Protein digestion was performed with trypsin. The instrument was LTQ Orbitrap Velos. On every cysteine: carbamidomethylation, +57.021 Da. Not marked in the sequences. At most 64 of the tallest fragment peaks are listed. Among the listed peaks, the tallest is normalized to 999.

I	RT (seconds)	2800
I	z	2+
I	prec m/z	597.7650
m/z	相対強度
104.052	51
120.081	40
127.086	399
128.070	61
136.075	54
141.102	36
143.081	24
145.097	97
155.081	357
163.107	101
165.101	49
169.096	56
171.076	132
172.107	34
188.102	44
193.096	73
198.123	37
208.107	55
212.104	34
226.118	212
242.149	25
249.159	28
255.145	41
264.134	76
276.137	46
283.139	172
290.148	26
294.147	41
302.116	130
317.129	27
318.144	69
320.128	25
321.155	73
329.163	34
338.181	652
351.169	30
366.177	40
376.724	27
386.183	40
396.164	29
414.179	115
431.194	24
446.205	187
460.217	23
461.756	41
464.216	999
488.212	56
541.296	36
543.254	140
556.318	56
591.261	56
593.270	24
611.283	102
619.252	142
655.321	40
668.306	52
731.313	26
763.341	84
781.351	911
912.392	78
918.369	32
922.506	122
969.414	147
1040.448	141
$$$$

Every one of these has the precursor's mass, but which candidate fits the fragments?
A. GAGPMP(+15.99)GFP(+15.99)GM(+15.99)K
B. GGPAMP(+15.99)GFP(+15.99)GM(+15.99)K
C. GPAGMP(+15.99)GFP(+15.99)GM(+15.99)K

Final answer: C, GPAGMP(+15.99)GFP(+15.99)GM(+15.99)K. The b and y ions that match come to 10 for A, 11 for B and 14 for C.

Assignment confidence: fairly confident, 90%
Labelled peaks: 104.052 imm. M | 120.081 imm. F | 127.086 a2 | 141.102 int. PA-CO | 143.081 int. P(+15.99)G-CO | 155.081 b2 | 169.096 int. PA | 171.076 int. P(+15.99)G | 198.123 a3 | 208.107 b3-H2O | 226.118 b3 | 255.145 a4 | 276.137 y2-H2O | 283.139 b4 | 294.147 y2 | 302.116 int. GMP(+15.99) | 318.144 int. P(+15.99)GF | 351.169 y3 | 386.183 a5 | 396.164 b5-H2O | 414.179 b5 | 431.194 int. P(+15.99)GFP(+15.99) | 446.205 y4-H2O | 464.216 y4 | 488.212 int. P(+15.99)GFP(+15.99)G | 611.283 y5 | 668.306 y6 | 731.313 b8 | 781.351 y7 | 912.392 y8 | 969.414 y9 | 1040.448 y10